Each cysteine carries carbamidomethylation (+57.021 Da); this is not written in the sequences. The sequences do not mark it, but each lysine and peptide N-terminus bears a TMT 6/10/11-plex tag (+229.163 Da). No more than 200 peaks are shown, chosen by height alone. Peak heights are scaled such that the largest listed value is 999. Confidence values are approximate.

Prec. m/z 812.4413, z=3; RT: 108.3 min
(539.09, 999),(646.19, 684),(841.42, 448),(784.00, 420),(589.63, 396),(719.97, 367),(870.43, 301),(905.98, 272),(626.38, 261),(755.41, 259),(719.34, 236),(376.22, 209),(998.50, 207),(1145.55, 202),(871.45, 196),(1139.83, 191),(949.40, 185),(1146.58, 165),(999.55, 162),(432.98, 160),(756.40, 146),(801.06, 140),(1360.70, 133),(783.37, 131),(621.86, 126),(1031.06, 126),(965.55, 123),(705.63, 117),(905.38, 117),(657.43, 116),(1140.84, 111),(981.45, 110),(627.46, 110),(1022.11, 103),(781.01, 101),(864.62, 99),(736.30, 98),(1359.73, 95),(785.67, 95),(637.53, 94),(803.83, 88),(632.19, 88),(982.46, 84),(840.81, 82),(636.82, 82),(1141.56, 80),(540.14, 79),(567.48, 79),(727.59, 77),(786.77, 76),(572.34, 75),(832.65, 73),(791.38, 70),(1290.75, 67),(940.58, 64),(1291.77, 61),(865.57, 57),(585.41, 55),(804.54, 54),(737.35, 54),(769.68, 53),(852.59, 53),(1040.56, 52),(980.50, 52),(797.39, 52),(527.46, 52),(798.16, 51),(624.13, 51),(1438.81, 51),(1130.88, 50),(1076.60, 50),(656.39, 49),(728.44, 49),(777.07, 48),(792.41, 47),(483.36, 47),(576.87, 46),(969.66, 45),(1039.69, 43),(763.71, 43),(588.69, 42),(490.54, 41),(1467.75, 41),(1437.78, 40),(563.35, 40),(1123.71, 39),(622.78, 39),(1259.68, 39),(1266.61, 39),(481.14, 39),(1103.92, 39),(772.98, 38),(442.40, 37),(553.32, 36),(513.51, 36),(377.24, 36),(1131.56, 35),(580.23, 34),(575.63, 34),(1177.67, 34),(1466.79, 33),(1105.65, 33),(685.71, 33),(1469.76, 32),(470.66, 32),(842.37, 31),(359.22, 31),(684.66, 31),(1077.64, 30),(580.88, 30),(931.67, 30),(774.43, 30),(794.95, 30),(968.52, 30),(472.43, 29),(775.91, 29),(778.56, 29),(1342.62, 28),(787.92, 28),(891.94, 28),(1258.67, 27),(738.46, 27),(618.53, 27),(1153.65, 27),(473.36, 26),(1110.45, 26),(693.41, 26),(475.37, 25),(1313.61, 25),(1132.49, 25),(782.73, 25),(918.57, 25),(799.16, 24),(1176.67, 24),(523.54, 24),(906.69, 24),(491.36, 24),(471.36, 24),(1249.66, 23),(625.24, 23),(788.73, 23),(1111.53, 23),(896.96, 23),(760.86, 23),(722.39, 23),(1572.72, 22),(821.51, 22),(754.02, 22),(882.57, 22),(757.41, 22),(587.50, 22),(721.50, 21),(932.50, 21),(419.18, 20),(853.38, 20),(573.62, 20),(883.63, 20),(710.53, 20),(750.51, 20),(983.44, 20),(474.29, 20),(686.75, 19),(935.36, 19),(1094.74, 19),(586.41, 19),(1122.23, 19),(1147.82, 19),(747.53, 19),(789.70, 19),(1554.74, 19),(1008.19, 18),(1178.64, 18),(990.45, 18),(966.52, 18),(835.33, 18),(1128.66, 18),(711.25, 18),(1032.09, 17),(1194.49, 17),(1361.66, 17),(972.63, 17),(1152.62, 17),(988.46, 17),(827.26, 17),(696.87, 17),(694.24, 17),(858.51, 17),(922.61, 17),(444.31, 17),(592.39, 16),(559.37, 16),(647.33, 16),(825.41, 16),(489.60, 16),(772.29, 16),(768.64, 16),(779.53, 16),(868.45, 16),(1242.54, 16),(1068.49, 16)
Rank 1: KYNPDTLFQDESYK, probability 0.99
Modifications: only the fixed ones; Theoretical neutral mass: 2434.2989 Da; Precursor error: +1.3 ppm; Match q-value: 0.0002; Protein: Chromodomain-helicase-DNA-binding protein 8 (CHD8, Q9HCK8); Residues: 1554-1567; Taxon: Homo sapiens
Fragment annotation:
b5++	539.09
b7++	646.19
b10++	841.42
b6++	589.63
y5	870.43
y3	626.38
y4	755.41
b8++	719.34
y1	376.22
y6	998.50
y7	1145.55
y5 M+1	871.45
b12++	949.40
y7 M+1	1146.58
y6 M+1	999.55
b3++	432.98
y4 M+1	756.40
b9++	783.37
b11++	905.38
y6-NH3	981.45
y3 M+1	627.46
b3	864.62
y9	1359.73
y6-NH3 M+1	982.46
b7-H2O++	636.82
b7	1290.75
b7 M+1	1291.77
b3 M+1	865.57
y6-H2O	980.50
b5	1076.60
b8	1437.78
y1 M+1	377.24
b6	1177.67
b5 M+1	1077.64
y8	1258.67
b1	587.50
b6 M+1	1178.64

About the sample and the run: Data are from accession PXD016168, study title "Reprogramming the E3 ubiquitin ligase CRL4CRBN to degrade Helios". The analysed material came from Homo sapiens. Experimental condition: run type: fraction series; strain: Jurkat; material: cells; health: T-cell acute lymphoblastic leukemia cell line; time: 4 hours; tmt channels: vehicle (DMSO) x3, ALV1 1 µM, ALV2 1 µM; fraction: 3. Digestion was done with trypsin. Tandem mass spectra were obtained on Orbitrap Fusion Lumos by means of CID fragmentation. Fragment masses are of low resolution, good to about 0.5 m/z.